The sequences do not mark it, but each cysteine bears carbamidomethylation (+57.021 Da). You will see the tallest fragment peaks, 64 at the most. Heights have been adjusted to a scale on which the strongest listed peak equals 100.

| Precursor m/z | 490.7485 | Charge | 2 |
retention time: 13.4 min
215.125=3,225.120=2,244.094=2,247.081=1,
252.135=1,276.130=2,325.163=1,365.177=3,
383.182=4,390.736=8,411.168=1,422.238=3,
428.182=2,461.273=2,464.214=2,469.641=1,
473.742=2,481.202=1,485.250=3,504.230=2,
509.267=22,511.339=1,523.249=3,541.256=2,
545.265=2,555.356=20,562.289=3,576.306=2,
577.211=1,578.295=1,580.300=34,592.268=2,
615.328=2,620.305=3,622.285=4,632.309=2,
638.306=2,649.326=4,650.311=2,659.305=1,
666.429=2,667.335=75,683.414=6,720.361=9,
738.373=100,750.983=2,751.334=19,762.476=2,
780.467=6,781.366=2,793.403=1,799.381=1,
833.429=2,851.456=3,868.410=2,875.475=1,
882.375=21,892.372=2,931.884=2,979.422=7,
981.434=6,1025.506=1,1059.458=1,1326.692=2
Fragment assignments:
422.24  y3 +FQK
509.27  y4 +S
580.30  y5 +A
667.34  y6 +S
738.37  y7 +A
851.46  y8 +L
562.29  y5-H2O
649.33  y6-H2O
650.31  y6-NH3
325.16  y6-H2O++
720.36  y7-H2O
225.12  b2-H2O
541.26  b6-H2O
276.13  internal-FQ
Likeliest peptide: ELASASFQK (firm)
Monoisotopic mass: 979.4975 Da | Mass error: -15.3 ppm | Intensity explained: 60% | Bond coverage: 6 of 8 | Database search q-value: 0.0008 | Source protein: allantoicase (PDIGIT_LOCUS8149, A0A9W4UI12) | Measured neutral mass: 979.482 Da | Stretches of unproven order: F7-K9

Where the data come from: Organism(s): Periconia digitata. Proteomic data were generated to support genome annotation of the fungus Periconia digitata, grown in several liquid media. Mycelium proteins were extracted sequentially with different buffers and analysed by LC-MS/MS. Sample details: strain: Y3 (CNCM I-4278); material: mycelium. Peptides were generated by digestion with trypsin. The data come from timsTOF Pro.